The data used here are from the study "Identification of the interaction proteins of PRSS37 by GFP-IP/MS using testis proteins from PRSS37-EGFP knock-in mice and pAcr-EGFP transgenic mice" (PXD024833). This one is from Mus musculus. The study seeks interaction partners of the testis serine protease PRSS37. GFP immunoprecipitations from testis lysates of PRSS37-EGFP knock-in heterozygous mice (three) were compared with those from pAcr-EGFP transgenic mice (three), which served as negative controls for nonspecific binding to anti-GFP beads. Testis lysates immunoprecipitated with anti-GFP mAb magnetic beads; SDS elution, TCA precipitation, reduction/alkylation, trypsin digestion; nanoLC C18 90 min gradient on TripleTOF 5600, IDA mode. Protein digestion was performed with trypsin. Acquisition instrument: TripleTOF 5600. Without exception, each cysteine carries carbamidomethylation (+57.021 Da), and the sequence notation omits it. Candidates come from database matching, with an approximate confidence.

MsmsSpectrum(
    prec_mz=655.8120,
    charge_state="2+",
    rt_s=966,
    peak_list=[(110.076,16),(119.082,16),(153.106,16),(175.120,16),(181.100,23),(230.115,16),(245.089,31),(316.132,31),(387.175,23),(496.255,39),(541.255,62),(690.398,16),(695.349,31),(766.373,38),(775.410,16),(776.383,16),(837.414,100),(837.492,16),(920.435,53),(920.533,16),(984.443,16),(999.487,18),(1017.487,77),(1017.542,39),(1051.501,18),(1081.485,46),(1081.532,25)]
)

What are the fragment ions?
175.120 y1, 230.115 b2, 316.132 internal PM[Oxidation]A, 496.255 y4, 541.255 y10²⁺, 695.349 y6, 766.373 y7, 837.414 y8, 984.443 y9

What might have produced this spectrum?
TQPM[Oxidation]AAQAASYR
P(correct): 99%
Next best: nothing close

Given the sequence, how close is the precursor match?
Theoretical m/z 655.8115; mass error +0.7 ppm.

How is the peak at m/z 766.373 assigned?
m/z: 766.373 | Ion: y7 | Description: the last 7 residues (AQAASYR), charge 1+

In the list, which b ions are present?
b2.

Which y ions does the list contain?
y1, y4, y6, y7, y8, y9 and y10.